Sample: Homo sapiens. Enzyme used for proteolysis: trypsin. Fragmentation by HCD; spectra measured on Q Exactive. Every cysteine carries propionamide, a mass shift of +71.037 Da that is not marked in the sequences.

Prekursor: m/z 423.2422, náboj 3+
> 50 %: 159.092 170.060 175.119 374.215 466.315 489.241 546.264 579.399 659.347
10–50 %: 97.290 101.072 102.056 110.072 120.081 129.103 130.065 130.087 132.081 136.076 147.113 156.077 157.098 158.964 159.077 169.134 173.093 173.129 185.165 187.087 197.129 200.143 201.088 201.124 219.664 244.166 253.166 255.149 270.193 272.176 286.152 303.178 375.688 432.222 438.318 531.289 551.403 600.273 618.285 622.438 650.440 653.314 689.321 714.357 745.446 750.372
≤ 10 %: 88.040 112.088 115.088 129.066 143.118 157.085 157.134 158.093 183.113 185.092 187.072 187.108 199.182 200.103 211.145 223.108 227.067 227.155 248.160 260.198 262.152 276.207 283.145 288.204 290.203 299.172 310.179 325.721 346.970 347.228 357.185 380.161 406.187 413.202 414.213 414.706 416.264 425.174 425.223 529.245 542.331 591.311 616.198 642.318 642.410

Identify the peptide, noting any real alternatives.
LRPVLAEDAQR [confident]

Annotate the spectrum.
88.04 = imm D; 101.07 = imm Q; 102.06 = imm E; 112.09 = imm R-NH3; 158.09 = y1-NH3; 175.12 = y1; 253.17 = b2-NH3; 270.19 = b2; 286.15 = y2-NH3; 290.20 = b5^2; 303.18 = y2; 325.72 = b6^2; 357.19 = y3-NH3; 374.22 = y3; 438.32 = a4; 466.32 = b4; 489.24 = y4; 551.40 = a5; 579.40 = b5; 600.27 = y5-H2O; 618.29 = y5; 622.44 = a6; 650.44 = b6; 689.32 = y6

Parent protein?
Integrin alpha-M (ITGAM, P11215), residues 748 to 758.

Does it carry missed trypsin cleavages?
No missed cleavages.